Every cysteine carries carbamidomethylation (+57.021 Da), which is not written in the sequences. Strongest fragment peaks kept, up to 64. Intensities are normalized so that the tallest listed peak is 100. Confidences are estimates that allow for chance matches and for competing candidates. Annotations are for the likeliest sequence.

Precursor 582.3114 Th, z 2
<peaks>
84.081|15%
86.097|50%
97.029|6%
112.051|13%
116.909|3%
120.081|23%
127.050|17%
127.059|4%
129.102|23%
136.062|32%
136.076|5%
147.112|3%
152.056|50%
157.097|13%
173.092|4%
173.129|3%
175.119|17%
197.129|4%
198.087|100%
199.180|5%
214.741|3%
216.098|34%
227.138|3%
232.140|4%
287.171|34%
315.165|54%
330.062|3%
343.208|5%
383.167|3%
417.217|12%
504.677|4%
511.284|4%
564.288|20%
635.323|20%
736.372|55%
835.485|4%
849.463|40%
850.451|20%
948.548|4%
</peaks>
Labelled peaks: 198.087 [b2-H2O]; 736.372 [y7]; 315.165 [b3]; 86.097 [imm(L/I)]; 849.463 [y8]; 287.171 [a3]; 216.098 [b2]; 120.081 [imm(F)]; 564.288 [y5]; 635.323 [y6]; 175.119 [y1]; 417.217 [y4]; 232.140 [y2]; 511.284 [b5-H2O]; 173.092 [internal TA]
Rank 1: [+43.0058]-TAVLTAFANGR
Certainty: almost certain
Next best: none
Modifications: carbamylation on the N-terminus | Elemental formula: C50H82N16O16 | Theoretical neutral mass: 1162.6095 Da | Mass error: -1.1 ppm | Matched intensity: 66% | Cleavages seen: 8 of 10 | Observed mass: 1162.608 Da | Order taken from the database: T1-A2, A8-N9

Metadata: Species: Homo sapiens. The sample: material: lung tissue; clinical group: lung squamous cell carcinoma tumor; method: label-free LC-MS/MS, Q Exactive, basic reversed-phase fractionation; fraction: bRPLC fraction 05. Digested with trypsin. Fragmentation method: HCD.